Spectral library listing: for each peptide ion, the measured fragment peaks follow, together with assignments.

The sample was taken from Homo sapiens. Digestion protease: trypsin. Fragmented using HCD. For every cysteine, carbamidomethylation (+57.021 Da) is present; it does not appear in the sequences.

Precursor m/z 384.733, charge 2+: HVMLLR
110.072(74.4) "H immonium"
115.087(1.0)
116.071(1.6)
120.081(2.6)
129.102(4.1)
130.087(1.0)
136.076(3.7)
138.067(5.7)
147.113(1.8)
156.114(1.7)
158.093(5.0) "y1-NH3"
164.119(11.6)
166.062(1.4)
175.120(33.3) "y1"
192.114(3.5)
199.181(2.9)
203.122(1.1) "int(VM-CO)"
209.141(68.0) "a2"
215.140(4.2)
217.137(3.2) "int(ML-CO)"
225.044(2.9)
231.117(3.7) "int(VM)"
237.136(32.1) "b2"
245.133(5.1) "int(ML)"
271.177(11.8) "y2-NH3"
272.175(3.1)
285.135(1.6)
288.204(3.2) "y2"
324.131(1.8)
333.214(1.5)
344.202(4.0) "int(VML)"
350.166(5.3) "b3-H2O"
367.248(1.1)
368.176(1.1) "b3"
369.225(1.4)
401.287(5.6) "y3"
423.200(1.2)
481.259(5.5) "b4"
482.314(1.3)
486.293(1.2)
514.322(1.0) "y4-H2O"
515.303(3.8) "y4-NH3"
532.330(100.0) "y4"
614.372(1.2) "y5-NH3"
631.398(72.0) "y5"
Assignment confidence: 99%

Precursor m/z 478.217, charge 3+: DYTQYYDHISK
110.071(2.4) "H immonium"
118.314(2.2)
119.081(5.0)
120.080(3.0)
129.102(6.4) "y1-H2O"
136.076(24.1) "Y immonium"
143.118(2.6)
147.113(4.3) "y1"
153.757(2.9)
173.129(3.7) "int(IS-CO)"
195.076(4.1)
199.181(23.2)
201.124(5.1) "int(IS)"
203.103(6.3)
212.103(5.6) "int(TQ-H2O)"
227.175(5.2)
230.113(23.0) "int(TQ)"
234.145(5.3) "y2"
245.077(6.1)
251.103(100.0) "a2"
251.127(7.0)
279.098(16.3) "b2"
312.180(6.3)
379.852(5.7)
382.706(5.5)
404.155(8.3)
426.227(4.3)
435.939(4.0)
454.972(16.8)
457.228(4.5)
463.226(15.2) "y7 2+"
466.549(5.8)
471.911(6.8)
472.212(46.7) "precursor-H2O 3+"
474.972(6.9)
484.284(3.9) "y4"
518.249(18.8) "y8-H2O 2+"
518.743(38.3) "y8-NH3 2+"
526.300(4.5)
551.258(7.6)
561.835(4.1)
568.765(5.8)
570.024(4.9)
577.778(60.0) "y9 2+"
585.329(3.9)
599.318(5.7) "y5"
604.800(15.7)
606.325(12.9)
623.372(13.1)
655.292(6.1)
664.295(5.2)
710.331(4.7)
722.373(4.8)
751.457(8.6)
762.380(15.1) "y6"
764.402(8.3)
925.444(37.2) "y7"
962.129(5.0)
992.432(4.4)
Assignment confidence: 99%